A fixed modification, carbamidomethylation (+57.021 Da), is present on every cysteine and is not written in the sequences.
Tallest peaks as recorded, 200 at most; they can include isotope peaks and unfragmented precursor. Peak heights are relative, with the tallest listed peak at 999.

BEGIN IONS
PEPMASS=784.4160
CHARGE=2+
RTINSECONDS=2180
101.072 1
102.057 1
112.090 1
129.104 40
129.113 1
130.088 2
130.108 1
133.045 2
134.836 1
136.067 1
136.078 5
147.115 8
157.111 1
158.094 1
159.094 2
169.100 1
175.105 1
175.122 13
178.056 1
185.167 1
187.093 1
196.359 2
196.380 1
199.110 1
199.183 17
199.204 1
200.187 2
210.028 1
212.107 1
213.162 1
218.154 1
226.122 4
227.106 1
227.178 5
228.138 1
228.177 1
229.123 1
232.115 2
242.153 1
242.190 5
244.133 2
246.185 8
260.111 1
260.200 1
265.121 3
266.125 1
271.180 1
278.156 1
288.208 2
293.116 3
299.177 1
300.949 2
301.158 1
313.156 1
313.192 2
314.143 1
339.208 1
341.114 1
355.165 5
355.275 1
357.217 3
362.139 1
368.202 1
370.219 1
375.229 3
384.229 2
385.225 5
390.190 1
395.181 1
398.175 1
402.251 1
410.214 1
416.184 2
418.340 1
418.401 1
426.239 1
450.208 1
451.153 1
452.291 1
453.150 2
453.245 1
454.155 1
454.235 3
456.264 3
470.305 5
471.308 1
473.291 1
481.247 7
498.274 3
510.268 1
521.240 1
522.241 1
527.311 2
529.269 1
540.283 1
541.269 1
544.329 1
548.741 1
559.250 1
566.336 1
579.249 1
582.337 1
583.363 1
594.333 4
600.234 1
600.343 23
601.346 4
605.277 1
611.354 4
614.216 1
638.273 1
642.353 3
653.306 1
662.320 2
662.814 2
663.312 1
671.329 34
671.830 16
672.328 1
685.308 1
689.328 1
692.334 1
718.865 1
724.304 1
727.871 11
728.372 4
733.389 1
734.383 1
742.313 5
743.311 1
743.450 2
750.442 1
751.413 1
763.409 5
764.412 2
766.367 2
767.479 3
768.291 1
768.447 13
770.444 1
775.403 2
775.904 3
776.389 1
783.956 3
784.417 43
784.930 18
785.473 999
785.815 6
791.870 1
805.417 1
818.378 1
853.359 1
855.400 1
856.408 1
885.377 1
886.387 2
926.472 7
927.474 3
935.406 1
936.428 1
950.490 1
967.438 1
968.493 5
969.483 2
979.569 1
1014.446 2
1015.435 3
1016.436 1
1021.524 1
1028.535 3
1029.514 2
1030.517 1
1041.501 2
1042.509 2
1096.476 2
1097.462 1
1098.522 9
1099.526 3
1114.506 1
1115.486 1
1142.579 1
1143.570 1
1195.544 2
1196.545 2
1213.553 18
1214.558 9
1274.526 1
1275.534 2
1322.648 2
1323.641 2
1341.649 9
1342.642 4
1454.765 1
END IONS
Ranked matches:
#1 ILKDGDYYPQEVK [99%]
Chemical formula: C72H110N16O23
Theoretical neutral mass: 1566.7930 Da
Precursor error: +15.6 ppm
Protein match: Coproporphyrin III ferrochelatase (hemH, A0A2X0R689)
Protein positions: 188-200
Order taken from the database: P9-Q10
Explained peaks:
- 101.072: immonium Q
- 102.057: immonium E
- 129.104: y1-H2O
- 130.088: y1-NH3
- 130.108: y1-H2O 13C
- 136.078: immonium Y
- 147.115: y1
- 199.183: a2
- 200.187: a2 13C
- 226.122: internal PQ
- 227.178: b2
- 229.123: internal EV
- 242.190: internal LK
- 244.133: internal KD
- 246.185: y2
- 355.165: internal PQE
- 355.275: b3
- 357.217: y3-H2O
- 375.229: y3
- 416.184: internal KDGD
- 451.153: internal DGDY
- 452.291: b4-H2O
- 454.235: internal PQEV
- 470.305: b4
- 471.308: b4 13C
- 582.337: y5-H2O
- 600.343: y5
- 601.346: y5 13C
- 642.353: b6
- 653.306: b11-NH3^2+
- 662.320: y11-H2O^2+
- 662.814: y11-NH3^2+
- 663.312: y11-NH3^2+ 13C
- 671.329: y11^2+
- 671.830: y11^2+ 13C
- 672.328: y11^2+ 13C2
- 718.865: y12-H2O^2+
- 727.871: y12^2+
- 728.372: y12^2+ 13C
- 763.409: y6
- 764.412: y6 13C
- 775.403: precursor-H2O^2+
- 775.904: precursor-NH3^2+
- 784.417: precursor^2+
- 805.417: b7
- 926.472: y7
- 927.474: y7 13C
- 968.493: b8
- 1041.501: y8
- 1042.509: y8 13C
- 1098.522: y9
- 1099.526: y9 13C
- 1195.544: y10-H2O
- 1196.545: y10-H2O 13C
- 1213.553: y10
- 1214.558: y10 13C
- 1322.648: b11
- 1323.641: b11 13C
- 1341.649: y11
- 1342.642: y11 13C

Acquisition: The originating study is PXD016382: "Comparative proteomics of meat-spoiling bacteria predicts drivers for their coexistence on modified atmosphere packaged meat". Recorded for this sample: material: bacterial cells; medium: meat simulation medium; time: exponential growth phase. Cleavage enzyme: trypsin. Which instrument and fragmentation? Q Exactive HF-X and HCD.